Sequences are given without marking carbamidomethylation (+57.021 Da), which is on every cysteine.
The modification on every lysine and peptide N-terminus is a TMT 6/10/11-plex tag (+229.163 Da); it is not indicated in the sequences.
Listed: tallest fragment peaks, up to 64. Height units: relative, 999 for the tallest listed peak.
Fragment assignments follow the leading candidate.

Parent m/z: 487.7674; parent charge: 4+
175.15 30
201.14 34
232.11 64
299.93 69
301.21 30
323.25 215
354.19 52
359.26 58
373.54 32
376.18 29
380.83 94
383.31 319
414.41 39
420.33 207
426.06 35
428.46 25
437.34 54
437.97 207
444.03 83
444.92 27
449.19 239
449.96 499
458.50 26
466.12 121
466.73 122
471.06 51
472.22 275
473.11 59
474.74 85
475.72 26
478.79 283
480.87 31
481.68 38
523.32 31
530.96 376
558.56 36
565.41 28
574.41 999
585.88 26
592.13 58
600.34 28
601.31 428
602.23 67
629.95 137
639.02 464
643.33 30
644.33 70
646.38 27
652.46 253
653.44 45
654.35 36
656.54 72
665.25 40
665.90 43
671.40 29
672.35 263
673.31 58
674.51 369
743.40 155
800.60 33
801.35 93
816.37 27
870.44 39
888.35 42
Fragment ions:
  175.15 y1
  323.25 y3++
  380.83 y4++
  449.19 y5++
  530.96 y6++
  574.41 y7++
  383.31 y7+++
  639.02 y8++
  674.51 y9++
  449.96 y9+++
  359.26 b1
  472.22 b2
  601.31 b3
  672.35 b4
  801.35 b5
  888.35 b6
  652.46 b9++
  743.40 y4-NH3
  629.95 y8-H2O++
  473.11 b2 13C
  602.23 b3 13C
  673.31 b4 13C
Interpretation: ELEAESYHDIKR - firm, 99%
Mods: only the fixed ones
Formula: C80[13C]8H140N20[15N]2O27
Theoretical neutral mass: 1947.0467 Da
Explained intensity: 69%
Bonds covered: 10 of 11
Neutral mass: 1947.040 Da
Order taken from the database: I10-K11

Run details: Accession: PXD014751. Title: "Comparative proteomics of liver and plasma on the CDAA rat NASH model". The sample analysed here came from Rattus norvegicus. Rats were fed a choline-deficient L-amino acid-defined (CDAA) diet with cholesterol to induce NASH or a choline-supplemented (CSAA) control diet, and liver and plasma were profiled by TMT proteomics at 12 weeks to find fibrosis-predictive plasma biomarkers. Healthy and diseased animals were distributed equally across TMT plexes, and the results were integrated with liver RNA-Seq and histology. The peptides come from proteins digested with trypsin. MS instrument: Orbitrap Fusion Lumos | fragmentation: CID. MS2 resolution: low (0.5 m/z tolerance).